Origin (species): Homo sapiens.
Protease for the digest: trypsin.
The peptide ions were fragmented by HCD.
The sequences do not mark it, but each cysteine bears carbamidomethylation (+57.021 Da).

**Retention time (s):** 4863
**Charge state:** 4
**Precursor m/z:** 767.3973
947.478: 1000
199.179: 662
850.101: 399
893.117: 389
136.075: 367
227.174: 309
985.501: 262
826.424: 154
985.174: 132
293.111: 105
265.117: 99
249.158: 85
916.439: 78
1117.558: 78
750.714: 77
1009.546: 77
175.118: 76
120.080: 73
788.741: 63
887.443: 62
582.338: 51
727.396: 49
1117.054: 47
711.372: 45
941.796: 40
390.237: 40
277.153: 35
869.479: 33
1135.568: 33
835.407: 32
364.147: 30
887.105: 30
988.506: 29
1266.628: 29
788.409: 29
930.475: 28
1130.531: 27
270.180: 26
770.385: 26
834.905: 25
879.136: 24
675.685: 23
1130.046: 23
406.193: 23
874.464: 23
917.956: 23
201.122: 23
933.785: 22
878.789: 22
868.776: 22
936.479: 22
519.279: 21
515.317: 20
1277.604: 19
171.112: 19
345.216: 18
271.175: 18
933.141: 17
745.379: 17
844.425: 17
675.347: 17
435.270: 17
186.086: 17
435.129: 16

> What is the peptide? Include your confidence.
LLYEANLPENFRRPQTDQAVEFFIR
How sure: 99%

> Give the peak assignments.
120.080 [Imm-F], 136.075 [Imm-Y], 171.112 [internal AV], 175.118 [y1], 186.086 [internal AN], 199.179 [a2], 227.174 [b2], 249.158 [internal LY-CO], 265.117 [internal YE-CO], 271.175 [y2-NH3], 277.153 [internal LY], 293.111 [internal YE], 364.147 [internal YEA], 390.237 [b3], 406.193 [internal LYE], 435.270 [y3], 519.279 [b4], 582.338 [y4], 675.347 [y16^3], 675.685 [y16^3 13C], 711.372 [y5], 750.714 [y18^3], 788.409 [y19^3], 788.741 [y19^3 13C], 826.424 [y20^3], 850.101 [y21^3], 893.117 [y22^3], 947.478 [y23^3], 985.174 [y24^3], 985.501 [y24^3 13C], 1009.546 [y8], 1117.054 [y18-NH3^2], 1117.558 [y18-NH3^2 13C]

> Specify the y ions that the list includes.
y1, y3, y4, y5, y8, y16, y18, y19, y20, y21, y22, y23 and y24.

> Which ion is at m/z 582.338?
m/z 582.338: y4, the last 4 residues (FFIR), charge 1+.

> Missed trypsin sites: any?
The enzyme failed to cut after R12, giving a count of 1.